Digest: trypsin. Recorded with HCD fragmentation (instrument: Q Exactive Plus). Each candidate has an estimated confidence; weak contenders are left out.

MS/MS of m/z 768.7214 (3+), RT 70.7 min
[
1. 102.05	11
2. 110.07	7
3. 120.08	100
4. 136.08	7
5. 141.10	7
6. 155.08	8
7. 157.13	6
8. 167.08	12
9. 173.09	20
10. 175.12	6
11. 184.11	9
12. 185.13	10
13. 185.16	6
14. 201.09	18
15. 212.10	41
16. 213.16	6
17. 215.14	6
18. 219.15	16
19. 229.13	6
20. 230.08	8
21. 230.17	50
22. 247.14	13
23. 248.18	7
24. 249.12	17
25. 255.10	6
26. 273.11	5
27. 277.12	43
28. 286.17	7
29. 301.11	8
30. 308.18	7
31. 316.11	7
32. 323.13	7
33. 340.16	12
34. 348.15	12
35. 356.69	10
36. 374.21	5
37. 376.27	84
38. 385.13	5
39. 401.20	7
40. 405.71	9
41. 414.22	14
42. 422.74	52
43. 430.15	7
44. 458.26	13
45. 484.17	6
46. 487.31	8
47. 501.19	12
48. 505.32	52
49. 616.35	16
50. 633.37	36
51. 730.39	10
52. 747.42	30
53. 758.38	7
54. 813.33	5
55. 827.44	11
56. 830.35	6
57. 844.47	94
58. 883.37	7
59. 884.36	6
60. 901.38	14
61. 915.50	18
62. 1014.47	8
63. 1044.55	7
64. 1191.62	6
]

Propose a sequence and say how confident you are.
AEDNADTLALVFEAPNQEK[TMT6plex]
Match confidence: very high
Also possible: none in contention

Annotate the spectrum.
| m/z | ion |
|---|---|
| 376.27 | y1 |
| 505.32 | y2 |
| 633.37 | y3 |
| 747.42 | y4 |
| 374.21 | y4²⁺ |
| 844.47 | y5 |
| 422.74 | y5²⁺ |
| 915.50 | y6 |
| 458.26 | y6²⁺ |
| 1044.55 | y7 |
| 1191.62 | y8 |
| 201.09 | b2 |
| 316.11 | b3 |
| 430.15 | b4 |
| 501.19 | b5 |
| 830.35 | b8 |
| 901.38 | b9 |
| 1014.47 | b10 |
| 487.31 | y2-H2O |
| 616.35 | y3-NH3 |
| 308.18 | y3-H2O²⁺ |
| 730.39 | y4-NH3 |
| 827.44 | y5-NH3 |
| 414.22 | y5-NH3²⁺ |
| 484.17 | b5-NH3 |
| 813.33 | b8-NH3 |
| 883.37 | b9-H2O |
| 884.36 | b9-NH3 |
| 173.09 | a2 |
| 157.13 | int(LA-CO) |
| 184.11 | int(PN-CO) |
| 185.13 | int(LA) |
| 185.16 | int(LV-CO) |
| 212.10 | int(PN) |
| 213.16 | int(LV) |
| 215.14 | int(TL) |
| 219.15 | int(VF-CO) |
| 230.08 | int(DN) |
| 247.14 | int(VF) |
| 249.12 | int(FE-CO) |
| 277.12 | int(FE) |
| 286.17 | int(TLA) |
| 301.11 | int(DNA) |
| 340.16 | int(PNQ) |
| 348.15 | int(FEA) |
| 401.20 | int(ADTL) |
| 102.05 | immonium E |
| 120.08 | immonium F |
| 230.17 | intact tag |

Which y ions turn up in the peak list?
y1, y2, y3, y4, y5, y6, y7 and y8.

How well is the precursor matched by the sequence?
The theoretical value, m/z 768.7234, yields a relative error of -2.6 ppm.

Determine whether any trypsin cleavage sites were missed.
No, none.